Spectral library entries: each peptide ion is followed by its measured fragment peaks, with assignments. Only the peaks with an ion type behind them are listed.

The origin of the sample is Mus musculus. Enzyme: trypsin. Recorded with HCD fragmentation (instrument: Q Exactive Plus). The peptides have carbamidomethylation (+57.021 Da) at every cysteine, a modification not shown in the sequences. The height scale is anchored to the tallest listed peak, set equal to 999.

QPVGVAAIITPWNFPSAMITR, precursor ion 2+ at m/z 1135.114
157.097 29 int. VG
175.119 32 y1
209.092 15 b2-17
215.138 21 int. IT
228.135 30 int. GVA
256.166 39 int. VGV
276.166 34 y2
284.138 14 int. PW
299.171 33 int. GVAA
308.159 38 b3-17
327.204 16 int. VGVA
365.181 315 b4-17
389.250 36 y3
464.250 917 b5-17
520.292 35 y4
535.287 999 b6-17
545.251 24 int. PWNF
591.330 19 y5
606.324 702 b7-17
660.332 23 y11^2
719.407 184 b8-17
758.387 28 y7-17
775.412 226 y7
832.492 24 b9-17
922.482 90 y8
933.542 20 b10-17
1036.522 64 y9
1222.606 30 y10
1302.639 47 y11-17
1319.655 982 y11
1402.692 31 y12-18
1403.685 33 y12-17
1420.703 613 y12
1515.776 16 y13-18
1516.765 23 y13-17
1533.786 633 y13
1629.853 15 y14-17
1646.872 272 y14
1717.910 188 y15
1788.946 149 y16
Confidence: secure

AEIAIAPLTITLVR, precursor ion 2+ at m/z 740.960
102.055 36 E immonium
157.133 55 int. IA-28
169.097 36 int. AP
173.092 96 a2
175.119 118 y1
183.149 53 int. PL-28
185.128 135 int. IA
201.087 348 b2
211.144 50 int. PL
215.139 44 int. LT
243.133 32 int. EI
256.165 83 int. AIA
286.176 48 a3
296.162 38 b3-18
298.212 48 int. IAI
314.171 410 b3
357.213 61 a4
367.198 35 b4-18
385.208 387 b4
456.796 31 y8^2
470.298 39 a5
498.291 44 b5
702.455 74 y6
912.586 999 y8
983.623 671 y9
1096.710 256 y10
1167.747 203 y11
Confidence: secure